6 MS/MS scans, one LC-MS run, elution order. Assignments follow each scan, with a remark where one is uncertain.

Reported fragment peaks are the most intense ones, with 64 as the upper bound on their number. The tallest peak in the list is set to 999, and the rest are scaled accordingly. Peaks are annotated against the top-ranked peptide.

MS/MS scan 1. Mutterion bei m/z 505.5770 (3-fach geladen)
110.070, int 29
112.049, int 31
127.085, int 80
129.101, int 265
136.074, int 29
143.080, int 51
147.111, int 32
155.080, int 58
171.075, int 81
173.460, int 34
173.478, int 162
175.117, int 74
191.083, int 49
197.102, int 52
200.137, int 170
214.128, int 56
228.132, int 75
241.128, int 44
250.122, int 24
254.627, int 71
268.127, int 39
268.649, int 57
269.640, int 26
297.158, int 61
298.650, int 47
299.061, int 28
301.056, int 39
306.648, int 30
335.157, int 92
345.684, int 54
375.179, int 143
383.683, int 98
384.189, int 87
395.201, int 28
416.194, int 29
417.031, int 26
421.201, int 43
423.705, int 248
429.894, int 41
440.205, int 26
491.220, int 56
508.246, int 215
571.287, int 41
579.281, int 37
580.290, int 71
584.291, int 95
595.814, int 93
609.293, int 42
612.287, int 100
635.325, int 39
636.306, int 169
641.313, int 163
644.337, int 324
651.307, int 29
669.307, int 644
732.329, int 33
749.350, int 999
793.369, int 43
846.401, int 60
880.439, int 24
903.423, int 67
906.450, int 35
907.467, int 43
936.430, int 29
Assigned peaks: 175.117 is y1 +R | 395.201 is y3 +GY | 508.246 is y4 +P(+15.99) | 254.627 is y4++ | 579.281 is y5 +A | 636.306 is y6 +G | 749.350 is y7 +P(+15.99) | 375.179 is y7++ | 846.401 is y8 +P | 423.705 is y8++ | 903.423 is y9 +G | 214.128 is b2 +GR | 241.128 is b5++ +P(+15.99)GP | 612.287 is b6 +M | 306.648 is b6++ | 669.307 is b7 +G | 335.157 is b7++ | 383.683 is b8++ +P | 440.205 is b9++ +P(+15.99) | 936.430 is b10 +G | 491.220 is y4-NH3 | 732.329 is y7-NH3 | 197.102 is b2-NH3 | 584.291 is a6 | 641.313 is a7 | 127.085 is internal GP-CO | 143.080 is internal P(+15.99)G-CO | 155.080 is internal GP | 171.075 is internal P(+15.99)G | 268.127 is internal P(+15.99)GP | 136.074 is imm(Y)
Interpretation: GRP(+15.99)GPMGPP(+15.99)GAP(+15.99)GYR, 0.70

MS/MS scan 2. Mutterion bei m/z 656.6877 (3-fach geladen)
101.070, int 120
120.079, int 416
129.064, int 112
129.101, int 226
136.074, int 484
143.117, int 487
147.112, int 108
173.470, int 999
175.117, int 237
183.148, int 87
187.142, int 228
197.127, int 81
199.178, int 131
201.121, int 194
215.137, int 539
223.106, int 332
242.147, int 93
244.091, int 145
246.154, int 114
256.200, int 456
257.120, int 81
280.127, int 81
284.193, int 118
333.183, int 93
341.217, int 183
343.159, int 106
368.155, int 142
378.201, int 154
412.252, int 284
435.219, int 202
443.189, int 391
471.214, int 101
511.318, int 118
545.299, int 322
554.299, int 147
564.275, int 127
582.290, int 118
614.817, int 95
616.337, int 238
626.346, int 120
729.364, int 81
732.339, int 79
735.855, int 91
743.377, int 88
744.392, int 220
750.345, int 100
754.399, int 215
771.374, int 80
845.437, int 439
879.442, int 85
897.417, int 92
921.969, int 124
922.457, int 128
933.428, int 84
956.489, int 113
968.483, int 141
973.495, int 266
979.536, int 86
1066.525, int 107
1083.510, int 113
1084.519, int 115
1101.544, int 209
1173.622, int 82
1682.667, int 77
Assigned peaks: 175.117 is y1 +R | 246.154 is y2 +A | 545.299 is y5 +GLE | 616.337 is y6 +A | 744.392 is y7 +Q | 845.437 is y8 +T | 973.495 is y9 +Q | 1101.544 is y10 +Q | 729.364 is y13++ +DQI | 284.193 is b2 +(+57.02)-II | 341.217 is b3 +G | 412.252 is b4 +A | 511.318 is b5 +V | 626.346 is b6 +D | 754.399 is b7 +Q | 1084.519 is y10-NH3 | 143.117 is a1 | 256.200 is a2 | 242.147 is internal IGA | 257.120 is internal QAG | 343.159 is internal VDQ | 101.070 is imm(Q)
Interpretation: (+57.02)-IIGAVDQIQQTQAGLEAR, 0.70

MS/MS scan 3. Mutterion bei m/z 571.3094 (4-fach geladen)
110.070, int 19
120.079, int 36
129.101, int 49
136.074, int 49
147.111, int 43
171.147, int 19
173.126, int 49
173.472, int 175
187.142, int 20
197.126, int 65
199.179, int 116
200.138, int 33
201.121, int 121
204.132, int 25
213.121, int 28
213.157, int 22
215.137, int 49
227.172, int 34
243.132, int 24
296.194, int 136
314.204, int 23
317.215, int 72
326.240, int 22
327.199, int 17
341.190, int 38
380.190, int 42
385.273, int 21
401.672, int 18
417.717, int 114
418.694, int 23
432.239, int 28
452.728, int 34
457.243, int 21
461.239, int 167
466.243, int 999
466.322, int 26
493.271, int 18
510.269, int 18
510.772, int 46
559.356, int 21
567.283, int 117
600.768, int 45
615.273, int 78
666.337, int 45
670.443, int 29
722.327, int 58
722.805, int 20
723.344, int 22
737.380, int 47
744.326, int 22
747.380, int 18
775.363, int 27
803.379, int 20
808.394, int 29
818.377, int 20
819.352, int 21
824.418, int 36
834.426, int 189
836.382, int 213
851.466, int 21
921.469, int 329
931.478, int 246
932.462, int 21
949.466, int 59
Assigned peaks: 147.111 is y1 +K | 341.190 is y2 +H(+57.02) | 567.283 is y4 +PE | 737.380 is y6 +GL | 824.418 is y7 +S | 921.469 is y8 +P | 461.239 is y8++ | 510.772 is y9++ +V | 243.132 is b2 +EL | 380.190 is b3 +H | 493.271 is b4 +L | 836.382 is b7 +DNN | 418.694 is b7++ | 949.466 is b8 +I | 129.101 is y1-H2O | 452.728 is y8-NH3++ | 818.377 is b7-H2O | 819.352 is b7-NH3 | 215.137 is a2 | 173.126 is internal TV-CO | 197.126 is internal VP | 199.179 is internal IL-CO | 201.121 is internal TV | 227.172 is internal IL | 296.194 is internal VVP | 314.204 is internal LTV | 110.070 is imm(H)
Interpretation: ELHLDNNILTVVPSGLPEH(+57.02)K, 0.75

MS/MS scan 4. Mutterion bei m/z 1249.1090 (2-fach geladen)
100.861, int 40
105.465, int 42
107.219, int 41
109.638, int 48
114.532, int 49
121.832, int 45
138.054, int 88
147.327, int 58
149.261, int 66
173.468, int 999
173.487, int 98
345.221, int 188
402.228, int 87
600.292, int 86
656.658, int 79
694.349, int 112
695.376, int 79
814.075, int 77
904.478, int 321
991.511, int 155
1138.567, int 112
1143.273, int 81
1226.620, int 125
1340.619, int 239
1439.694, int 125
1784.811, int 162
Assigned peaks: 345.221 is y3 +GIR | 694.349 is y6 +SFD | 904.478 is y8 +PL | 991.511 is y9 +S | 1138.567 is y10 +F | 1340.619 is y12 +DS | 1439.694 is y13 +V | 1784.811 is y16 +SEE | 600.292 is b6
Interpretation: VLN(+0.98)GQSISEEVDSFSPLSFDGIR, 0.85
Mods: deamidation on N3
Backbone bonds with an ion: 9 of 22
Order taken from the database: V1-S6, S8-E10, D12-S13, P16-L17, S18-D20, G21-R23

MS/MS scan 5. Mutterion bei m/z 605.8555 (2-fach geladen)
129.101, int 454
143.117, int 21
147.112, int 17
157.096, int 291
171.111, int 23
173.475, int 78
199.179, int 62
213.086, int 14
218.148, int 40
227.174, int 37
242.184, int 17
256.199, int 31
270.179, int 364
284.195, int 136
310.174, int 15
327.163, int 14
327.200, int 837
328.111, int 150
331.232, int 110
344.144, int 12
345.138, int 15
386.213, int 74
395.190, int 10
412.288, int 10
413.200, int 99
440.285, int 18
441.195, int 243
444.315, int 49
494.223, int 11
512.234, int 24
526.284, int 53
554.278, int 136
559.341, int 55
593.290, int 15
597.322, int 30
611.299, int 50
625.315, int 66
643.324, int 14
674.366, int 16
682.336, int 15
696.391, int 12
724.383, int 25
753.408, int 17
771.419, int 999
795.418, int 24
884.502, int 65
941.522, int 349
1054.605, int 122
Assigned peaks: 147.112 is y1 +K | 218.148 is y2 +A | 331.232 is y3 +I | 444.315 is y4 +I | 559.341 is y5 +D | 674.366 is y6 +D | 771.419 is y7 +P | 386.213 is y7++ | 884.502 is y8 +I | 941.522 is y9 +G | 1054.605 is y10 +I | 157.096 is b1 +(+43.01)-I | 270.179 is b2 +I | 327.200 is b3 +G | 440.285 is b4 +I | 753.408 is y7-H2O | 129.101 is a1 | 242.184 is a2 | 412.288 is a4 | 143.117 is internal IG-CO | 171.111 is internal IG | 199.179 is internal II-CO | 213.086 is internal PD | 227.174 is internal II | 284.195 is internal IGI | 328.111 is internal PDD | 344.144 is internal DDI | 441.195 is internal IPDD | 554.278 is internal PDDII | 625.315 is internal PDDIIA
Interpretation: (+43.01)-IIGIPDDIIAK, 0.90
Mods: carbamylation on the N-terminus
Backbone bonds with an ion: 10 of 10
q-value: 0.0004
Order taken from the database: none

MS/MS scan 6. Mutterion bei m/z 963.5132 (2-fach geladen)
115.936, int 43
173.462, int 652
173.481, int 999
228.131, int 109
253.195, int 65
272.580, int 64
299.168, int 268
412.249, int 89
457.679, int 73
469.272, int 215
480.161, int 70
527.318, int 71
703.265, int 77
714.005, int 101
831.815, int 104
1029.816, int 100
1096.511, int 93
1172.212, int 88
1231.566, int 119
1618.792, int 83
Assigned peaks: 1231.566 is y11 | 228.131 is b2 +(+43.01)-IA | 299.168 is b3 +A | 412.249 is b4 +I | 469.272 is b5 +G
Interpretation: (+43.01)-IAAIGLINEALDEGDLQK, 0.40

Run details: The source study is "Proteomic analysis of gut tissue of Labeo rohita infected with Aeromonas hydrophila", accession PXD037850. Taxonomy: Labeo rohita. The sample: material: intestine tissue; treatment: vehicle (PBS injection); time: 48 hours post infection. Protein digestion was performed with trypsin. Note that the data were acquired on Orbitrap Fusion with HCD fragmentation.